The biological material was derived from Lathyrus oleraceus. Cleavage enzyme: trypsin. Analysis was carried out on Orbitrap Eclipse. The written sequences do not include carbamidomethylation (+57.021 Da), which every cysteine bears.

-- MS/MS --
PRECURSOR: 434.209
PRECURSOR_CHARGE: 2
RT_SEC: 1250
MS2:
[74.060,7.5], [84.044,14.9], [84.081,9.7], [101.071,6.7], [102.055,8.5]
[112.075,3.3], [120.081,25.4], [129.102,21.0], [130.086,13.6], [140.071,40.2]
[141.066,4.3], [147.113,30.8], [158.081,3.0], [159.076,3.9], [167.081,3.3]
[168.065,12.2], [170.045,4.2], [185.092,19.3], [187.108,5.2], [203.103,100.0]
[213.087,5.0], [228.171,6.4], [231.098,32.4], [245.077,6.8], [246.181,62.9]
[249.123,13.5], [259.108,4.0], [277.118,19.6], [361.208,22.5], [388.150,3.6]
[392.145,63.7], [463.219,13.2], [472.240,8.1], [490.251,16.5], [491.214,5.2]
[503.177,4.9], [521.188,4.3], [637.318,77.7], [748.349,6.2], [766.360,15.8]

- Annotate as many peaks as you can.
  m/z 74.06: a1
m/z 84.04: E-18 immonium
m/z 84.08: K-17 immonium
m/z 102.06: E immonium
m/z 120.08: F immonium
m/z 129.10: y1-18
m/z 130.09: y1-17
m/z 147.11: y1
m/z 203.10: a2
m/z 213.09: b2-18
m/z 228.17: y2-18
m/z 231.10: b2
m/z 245.08: ED internal
m/z 246.18: y2
m/z 249.12: EF-28 internal
m/z 259.11: EF-18 internal
m/z 277.12: EF internal
m/z 361.21: y3
m/z 392.15: FED internal
m/z 472.24: y4-18
m/z 490.25: y4
m/z 491.21: FEDV internal
m/z 521.19: EFED internal
m/z 637.32: y5
m/z 748.35: y6-18
m/z 766.36: y6

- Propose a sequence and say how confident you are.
    TEFEDVK | very high

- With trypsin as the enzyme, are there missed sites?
  No missed cleavages.

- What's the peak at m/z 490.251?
  The ion y4 accounts for m/z 490.251: the last 4 residues (EDVK), charge 1+.

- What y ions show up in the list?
  y1, y2, y3, y4, y5 and y6.

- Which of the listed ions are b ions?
  b2.